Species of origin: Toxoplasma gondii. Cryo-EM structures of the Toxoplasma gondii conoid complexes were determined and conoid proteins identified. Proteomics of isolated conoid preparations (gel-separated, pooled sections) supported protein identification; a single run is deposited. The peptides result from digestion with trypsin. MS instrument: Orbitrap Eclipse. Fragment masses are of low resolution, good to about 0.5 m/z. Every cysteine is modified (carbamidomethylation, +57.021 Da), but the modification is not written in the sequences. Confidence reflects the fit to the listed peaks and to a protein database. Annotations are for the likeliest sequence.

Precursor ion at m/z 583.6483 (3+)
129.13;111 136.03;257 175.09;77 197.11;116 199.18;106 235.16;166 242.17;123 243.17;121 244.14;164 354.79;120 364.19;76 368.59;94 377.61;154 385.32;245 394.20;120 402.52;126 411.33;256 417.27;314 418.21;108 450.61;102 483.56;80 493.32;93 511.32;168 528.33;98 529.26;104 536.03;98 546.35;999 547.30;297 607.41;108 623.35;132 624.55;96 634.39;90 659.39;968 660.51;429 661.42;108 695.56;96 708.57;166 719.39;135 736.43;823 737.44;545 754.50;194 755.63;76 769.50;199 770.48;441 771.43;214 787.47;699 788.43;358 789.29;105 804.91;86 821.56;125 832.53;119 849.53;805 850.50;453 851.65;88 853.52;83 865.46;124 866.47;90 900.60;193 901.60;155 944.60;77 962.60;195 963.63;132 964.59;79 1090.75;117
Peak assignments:
| m/z | ion |
|---|---|
| 175.09 | y_1 |
| 417.27 | y_3 |
| 546.35 | y_4 |
| 659.39 | y_5 |
| 787.47 | y_6 |
| 900.60 | y_7 |
| 364.19 | b_3 |
| 493.32 | b_4 |
| 607.41 | b_5 |
| 736.43 | b_6 |
| 849.53 | b_7 |
| 962.60 | b_8 |
| 1090.75 | b_9 |
| 528.33 | y_4-H2O |
| 529.26 | y_4-NH3 |
| 769.50 | y_6-H2O |
| 770.48 | y_6-NH3 |
| 719.39 | b_6-NH3 |
| 944.60 | b_8-H2O |
| 199.18 | a_2 |
| 418.21 | y_3 isotope |
| 547.30 | y_4 isotope |
| 660.51 | y_5 isotope |
| 771.43 | y_6-NH3 isotope |
| 788.43 | y_6 isotope |
| 850.50 | b_7 isotope |
| 963.63 | b_8 isotope |
Top hit: LIHENELLQIENQR, confident
PTMs: none
Formula: C75H125N23O25
Bonds covered: 10 of 13
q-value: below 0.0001